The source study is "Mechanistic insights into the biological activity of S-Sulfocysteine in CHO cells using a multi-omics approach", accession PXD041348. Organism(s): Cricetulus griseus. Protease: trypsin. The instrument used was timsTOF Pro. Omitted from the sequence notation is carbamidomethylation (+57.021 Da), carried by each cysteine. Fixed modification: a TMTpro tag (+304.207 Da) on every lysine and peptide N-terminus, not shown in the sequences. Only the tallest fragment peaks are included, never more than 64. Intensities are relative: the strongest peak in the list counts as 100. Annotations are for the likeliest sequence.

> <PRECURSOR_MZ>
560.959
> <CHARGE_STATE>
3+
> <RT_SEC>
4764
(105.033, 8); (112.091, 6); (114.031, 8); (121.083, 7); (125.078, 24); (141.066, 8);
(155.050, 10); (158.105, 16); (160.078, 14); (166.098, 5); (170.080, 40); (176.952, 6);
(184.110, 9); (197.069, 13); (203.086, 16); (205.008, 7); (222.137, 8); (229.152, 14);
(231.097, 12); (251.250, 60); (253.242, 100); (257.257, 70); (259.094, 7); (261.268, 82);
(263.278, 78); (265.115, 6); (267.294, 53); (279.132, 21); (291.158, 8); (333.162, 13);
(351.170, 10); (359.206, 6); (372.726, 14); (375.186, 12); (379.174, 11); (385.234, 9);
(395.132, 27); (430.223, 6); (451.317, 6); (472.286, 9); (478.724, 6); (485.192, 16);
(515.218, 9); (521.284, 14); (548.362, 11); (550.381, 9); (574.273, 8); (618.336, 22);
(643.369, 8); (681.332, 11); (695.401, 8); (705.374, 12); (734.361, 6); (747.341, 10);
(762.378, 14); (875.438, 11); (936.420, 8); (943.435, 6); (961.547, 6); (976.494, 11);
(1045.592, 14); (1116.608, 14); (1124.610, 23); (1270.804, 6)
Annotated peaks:
521.28  b2
618.34  b3
705.37  b4
762.38  y6
875.44  y7
976.49  y8
Best match: TDPSTLTEEEVR
Chance of being right: 0.90
Alternatives: none
PTMs: only the fixed ones | Explained intensity: 8% | Backbone bonds with an ion: 5 of 11 | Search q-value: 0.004 | Protein match: Monofunctional C1-tetrahydrofolate synthase, mitochondrial (Mthfd1l, G3GU10) | Position in protein: 545-556 | Observed mass: 1679.855 Da